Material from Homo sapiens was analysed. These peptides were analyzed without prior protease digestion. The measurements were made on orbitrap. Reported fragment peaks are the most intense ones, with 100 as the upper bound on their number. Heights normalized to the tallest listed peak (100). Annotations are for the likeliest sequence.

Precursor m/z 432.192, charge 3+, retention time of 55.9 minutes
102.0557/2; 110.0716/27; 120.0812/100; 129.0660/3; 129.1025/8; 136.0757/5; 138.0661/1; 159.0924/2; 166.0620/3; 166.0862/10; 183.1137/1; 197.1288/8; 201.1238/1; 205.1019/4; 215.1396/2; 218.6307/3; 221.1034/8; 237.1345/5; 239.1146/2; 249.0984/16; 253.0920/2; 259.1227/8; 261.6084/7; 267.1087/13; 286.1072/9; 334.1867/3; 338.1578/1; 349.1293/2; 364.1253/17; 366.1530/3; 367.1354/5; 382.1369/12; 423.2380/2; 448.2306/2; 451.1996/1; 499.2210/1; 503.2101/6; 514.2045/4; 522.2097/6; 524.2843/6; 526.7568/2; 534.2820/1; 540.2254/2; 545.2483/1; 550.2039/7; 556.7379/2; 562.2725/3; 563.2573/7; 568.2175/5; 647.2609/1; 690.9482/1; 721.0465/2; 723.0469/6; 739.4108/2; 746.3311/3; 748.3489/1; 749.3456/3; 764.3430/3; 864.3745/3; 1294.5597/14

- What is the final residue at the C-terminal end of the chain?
  F, phenylalanine.

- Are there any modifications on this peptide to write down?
  No modification to report.

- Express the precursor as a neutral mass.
  Neutral mass: 1293.554 Da; formula: (m/z − 1.00728) × 3.

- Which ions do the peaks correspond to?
  y1 166.09, b2 267.11, b3 382.14, b4 568.22, b6 764.34, b7^2 451.20, y4-17 514.20, b2-18 249.10, b3-18 364.13, b4-18 550.20, b5-18 647.26, b6-18 746.33, b8-18^2 499.22, b9-17^2 556.74, a1 102.06, a2 239.11, p 1294.56, int. PV 197.13, int. VH 237.13, int. HD 253.09, int. PVH 334.19, int. HNN 366.15, int. PVHN 448.23, int. PVHNN 562.27, Imm-H 110.07, Imm-F 120.08, Imm-W 159.09

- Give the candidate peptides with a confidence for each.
  EHDWPVHNNF
How sure: 0.99